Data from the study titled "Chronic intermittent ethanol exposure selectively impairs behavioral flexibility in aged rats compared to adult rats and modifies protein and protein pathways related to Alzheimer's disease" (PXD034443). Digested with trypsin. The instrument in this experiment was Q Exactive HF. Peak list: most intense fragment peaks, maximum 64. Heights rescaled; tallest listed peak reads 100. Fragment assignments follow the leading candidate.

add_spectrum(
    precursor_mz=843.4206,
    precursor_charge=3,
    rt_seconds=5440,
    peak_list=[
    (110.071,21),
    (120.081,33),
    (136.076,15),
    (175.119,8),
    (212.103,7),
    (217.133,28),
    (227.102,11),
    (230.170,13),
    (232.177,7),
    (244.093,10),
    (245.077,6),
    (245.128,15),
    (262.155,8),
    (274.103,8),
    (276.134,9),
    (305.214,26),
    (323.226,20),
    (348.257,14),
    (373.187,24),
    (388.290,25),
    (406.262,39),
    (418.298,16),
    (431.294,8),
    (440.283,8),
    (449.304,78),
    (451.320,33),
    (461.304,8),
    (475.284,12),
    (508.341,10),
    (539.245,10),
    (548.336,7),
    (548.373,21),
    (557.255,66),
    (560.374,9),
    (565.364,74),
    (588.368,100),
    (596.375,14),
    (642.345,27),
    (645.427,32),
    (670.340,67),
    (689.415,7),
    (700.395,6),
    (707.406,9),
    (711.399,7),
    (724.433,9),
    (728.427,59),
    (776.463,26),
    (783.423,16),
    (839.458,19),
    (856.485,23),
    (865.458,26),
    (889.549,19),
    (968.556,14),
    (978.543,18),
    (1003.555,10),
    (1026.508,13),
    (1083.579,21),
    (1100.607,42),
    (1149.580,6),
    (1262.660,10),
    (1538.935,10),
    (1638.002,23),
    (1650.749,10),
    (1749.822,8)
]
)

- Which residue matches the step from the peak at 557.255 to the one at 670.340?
  The gap amounts to 113.085; the matching residue is leucine or isoleucine (L/I) at residue mass 113.084.

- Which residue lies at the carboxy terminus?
  N = asparagine.

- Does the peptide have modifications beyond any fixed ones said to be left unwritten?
  Yes, list a TMTpro tag on the N-terminus, trioxidation on C2 and a TMTpro tag on K15.

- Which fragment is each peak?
  120.081 [imm. F], 136.076 [imm. Y], 217.133 [int(PF-CO)], 227.102 [int(EP)], 244.093 [int(NE)], 245.077 [int(DE)], 245.128 [int(PF)], 274.103 [int(TGD)], 276.134 [int(FQ)], 305.214 [whole tag], 373.187 [int(PFQ)], 406.262 [b1+], 539.245 [b2-H2O+], 548.336 [y2-NH3+], 557.255 [b2+], 565.364 [y2+], 596.375 [int(YK(tmtpro))], 642.345 [a3+], 670.340 [b3+], 711.399 [y3-NH3+], 724.433 [int(QYK(tmtpro))], 728.427 [y3+], 783.423 [b4+], 839.458 [y4-NH3+], 856.485 [y4+], 968.556 [int(PFQYK(tmtpro))], 1003.555 [y5+], 1026.508 [b6+], 1083.579 [y6-NH3+], 1100.607 [y6+]

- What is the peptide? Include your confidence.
  (tmtpro)-TC(triox)LLNETGDEPFQYK(tmtpro)N
P(correct): 90%

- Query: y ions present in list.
  y2, y3, y4, y5 and y6.

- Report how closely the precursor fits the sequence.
  Using the theoretical m/z of 843.4205, one obtains an error of +0.1 ppm.

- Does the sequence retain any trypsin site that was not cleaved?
  Yes: after K15 (1 in all).